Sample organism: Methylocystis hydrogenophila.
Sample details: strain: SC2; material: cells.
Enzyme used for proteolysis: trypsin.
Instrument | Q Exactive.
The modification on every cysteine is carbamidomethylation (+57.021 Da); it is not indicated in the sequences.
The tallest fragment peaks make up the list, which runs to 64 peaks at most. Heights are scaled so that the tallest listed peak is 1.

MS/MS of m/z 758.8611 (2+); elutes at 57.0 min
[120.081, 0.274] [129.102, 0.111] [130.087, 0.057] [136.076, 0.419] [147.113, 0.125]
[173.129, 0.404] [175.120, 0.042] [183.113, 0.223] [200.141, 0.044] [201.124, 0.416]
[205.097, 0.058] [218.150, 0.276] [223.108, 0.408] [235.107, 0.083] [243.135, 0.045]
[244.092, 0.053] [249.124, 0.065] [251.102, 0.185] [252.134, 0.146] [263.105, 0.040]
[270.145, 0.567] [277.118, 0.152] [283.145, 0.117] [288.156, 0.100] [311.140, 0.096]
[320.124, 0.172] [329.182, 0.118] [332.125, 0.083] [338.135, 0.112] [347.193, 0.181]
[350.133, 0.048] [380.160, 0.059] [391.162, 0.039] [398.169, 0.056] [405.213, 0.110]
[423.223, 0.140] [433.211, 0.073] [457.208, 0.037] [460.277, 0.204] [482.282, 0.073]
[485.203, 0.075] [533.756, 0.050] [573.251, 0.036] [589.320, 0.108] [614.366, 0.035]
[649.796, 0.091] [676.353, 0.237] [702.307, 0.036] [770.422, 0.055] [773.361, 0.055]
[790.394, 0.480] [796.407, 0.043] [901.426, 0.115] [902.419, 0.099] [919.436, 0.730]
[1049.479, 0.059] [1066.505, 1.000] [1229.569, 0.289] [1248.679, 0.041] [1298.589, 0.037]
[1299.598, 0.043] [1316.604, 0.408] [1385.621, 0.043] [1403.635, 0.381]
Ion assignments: 147.113 y1+, 218.150 y2+, 347.193 y3+, 460.277 y4+, 589.320 y5+, 676.353 y6+, 790.394 y7+, 919.436 y8+, 1066.505 y9+, 533.756 y9++, 1229.569 y10+, 1316.604 y11+, 1403.635 y12+, 201.124 b2+, 288.156 b3+, 129.102 y1-H2O+, 130.087 y1-NH3+, 200.141 y2-H2O+, 329.182 y3-H2O+, 773.361 y7-NH3+, 901.426 y8-H2O+, 902.419 y8-NH3+, 1049.479 y9-NH3+, 1298.589 y11-H2O+, 649.796 y11-H2O++, 1385.621 y12-H2O+, 183.113 b2-H2O+, 270.145 b3-H2O+, 433.211 b4-H2O+, 173.129 a2+, 223.108 int(SY-CO), 243.135 int(EL), 244.092 int(EN), 249.124 int(FE-CO), 251.102 int(SY), 277.118 int(FE), 283.145 int(YF-CO), 311.140 int(YF), 320.124 int(SSY-H2O), 338.135 int(SSY), 380.160 int(SYF-H2O), 391.162 int(FEN), 398.169 int(SYF), 485.203 int(SSYF), 120.081 F immonium, 136.076 Y immonium, 1299.598 y11-H2O+ isotope
Call: ISSYFENSELEAK (prob. 99%)
Chemical formula: C67H101N15O25; Calculated monoisotopic mass: 1515.7093 Da; Error: -1.1 ppm; Explained intensity: 90%; Bond coverage: 12 of 12; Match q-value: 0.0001; Precursor neutral mass: 1515.708 Da; Stretches of unproven order: none